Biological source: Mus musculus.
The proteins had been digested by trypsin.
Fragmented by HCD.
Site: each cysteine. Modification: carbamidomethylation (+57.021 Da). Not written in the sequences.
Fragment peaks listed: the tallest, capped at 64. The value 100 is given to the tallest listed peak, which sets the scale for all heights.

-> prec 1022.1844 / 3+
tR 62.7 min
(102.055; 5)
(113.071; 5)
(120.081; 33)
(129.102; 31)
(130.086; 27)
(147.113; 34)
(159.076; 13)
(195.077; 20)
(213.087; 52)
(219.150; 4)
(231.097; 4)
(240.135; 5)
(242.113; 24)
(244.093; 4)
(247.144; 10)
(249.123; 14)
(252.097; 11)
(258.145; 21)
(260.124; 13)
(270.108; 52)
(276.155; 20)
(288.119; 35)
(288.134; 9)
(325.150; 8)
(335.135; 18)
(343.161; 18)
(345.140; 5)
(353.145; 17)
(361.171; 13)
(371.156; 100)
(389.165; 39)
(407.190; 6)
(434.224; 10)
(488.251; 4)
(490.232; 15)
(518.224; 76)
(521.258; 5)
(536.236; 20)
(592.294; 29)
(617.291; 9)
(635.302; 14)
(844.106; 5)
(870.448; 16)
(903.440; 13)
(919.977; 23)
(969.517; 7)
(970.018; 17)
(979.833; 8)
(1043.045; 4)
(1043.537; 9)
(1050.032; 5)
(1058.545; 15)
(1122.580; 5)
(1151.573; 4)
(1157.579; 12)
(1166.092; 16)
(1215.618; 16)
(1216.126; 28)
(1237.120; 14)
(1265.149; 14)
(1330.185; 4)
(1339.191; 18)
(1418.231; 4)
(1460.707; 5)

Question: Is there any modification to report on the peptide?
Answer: Yes, the peptide bears acetylation on the N-terminus.

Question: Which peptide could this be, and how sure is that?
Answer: [Acetyl]-STGTFVVSQPLNYRGGARVEPVDASGTEK, probability 0.99

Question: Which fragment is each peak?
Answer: a1 102.055; imm F 120.081; y1-H2O 129.102; y1-NH3 130.086; y1 147.113; int(TG) 159.076; b2-H2O 213.087; int(FV-CO) 219.150; b2 231.097; int(FV) 247.144; int(TF) 249.123; y2-H2O 258.145; a3 260.124; b3-H2O 270.108; y2 276.155; b3 288.119; y6-NH3++ 288.134; a4 361.171; b4-H2O 371.156; b4 389.165; int(TGTF) 407.190; y4 434.224; int(PLNY) 488.251; b5-H2O 518.224; y5 521.258; b5 536.236; y6 592.294; b6-H2O 617.291; b6 635.302; y9 903.440; y20-NH3++ 1050.032; y20++ 1058.545; y21++ 1122.580; y22-NH3++ 1157.579; y22++ 1166.092; y23++ 1215.618; y23++ isotope 1216.126; b23++ 1237.120; y24++ 1265.149; y25-NH3++ 1330.185

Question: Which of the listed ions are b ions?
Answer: b2, b3, b4, b5, b6 and b23.

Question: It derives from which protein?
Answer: 4-trimethylaminobutyraldehyde dehydrogenase (Aldh9a1, Q9JLJ2), residues 2 to 30.